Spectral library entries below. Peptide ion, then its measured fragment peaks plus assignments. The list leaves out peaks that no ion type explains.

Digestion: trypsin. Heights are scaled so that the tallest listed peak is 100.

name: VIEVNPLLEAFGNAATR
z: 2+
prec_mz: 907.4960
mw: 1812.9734
1259.674,100[y12] 213.160,77[b2] 185.165,77[a2] 342.203,63[b3] 936.453,50[y9] 1373.719,46[y13]
807.409,37[y8] 1049.537,35[y10] 736.376,23[y7] 589.305,19[y6] 175.119,17[y1] 243.133,16[internal IE]
211.144,15[internal PL] 1472.773,13[y14] 183.149,13[internal PL-28] 1162.625,12[y11] 325.151,12[internal EVN-18] 214.119,12[internal VN]
212.103,11[internal NP] 120.081,9[imm(F)] 1601.822,9[y15] 325.188,8[internal NPL] 441.273,8[b4] 343.161,8[internal EVN]
456.245,7[internal IEVN] 1356.695,7[y13-17]
Confidence in the match: 99%

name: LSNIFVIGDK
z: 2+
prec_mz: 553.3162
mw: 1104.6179
173.129,100[a2] 432.245,94[y4] 678.380,80[y6] 319.162,78[y3] 531.313,49[y5] 200.139,48[internal NI-28]
315.166,47[b3] 201.123,40[b2] 202.082,29[internal SN] 297.156,29[b3-18] 992.536,27[y9] 228.134,25[internal NI]
120.081,25[imm(F)] 147.113,24[y1] 375.204,24[internal NIF] 905.509,24[y8] 247.144,22[internal FV] 129.102,18[y1-18]
462.235,18[internal SNIF] 360.230,13[internal IFV] 262.138,13[y2] 130.086,13[y1-17] 183.113,12[b2-18]
Confidence in the match: 99%

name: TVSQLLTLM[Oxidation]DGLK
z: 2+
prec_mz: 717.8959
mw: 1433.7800
173.128,100[a2] 201.123,41[b2] 793.412,24[y7] 842.498,22[y8-64] 129.102,20[y1-18] 729.415,20[y7-64]
906.495,18[y8] 329.182,16[internal SQL] 317.218,15[y3] 315.166,14[internal VSQ] 955.588,12[y9-64] 147.113,12[y1]
692.366,11[y6] 1019.585,11[y9] 1170.665,11[y11-64] 432.245,9[y4] 579.281,9[y5] 1234.681,8[y11]
515.281,8[y5-64] 398.203,8[b4-18] 130.086,7[y1-17] 628.366,7[y6-64]
Confidence in the match: 99%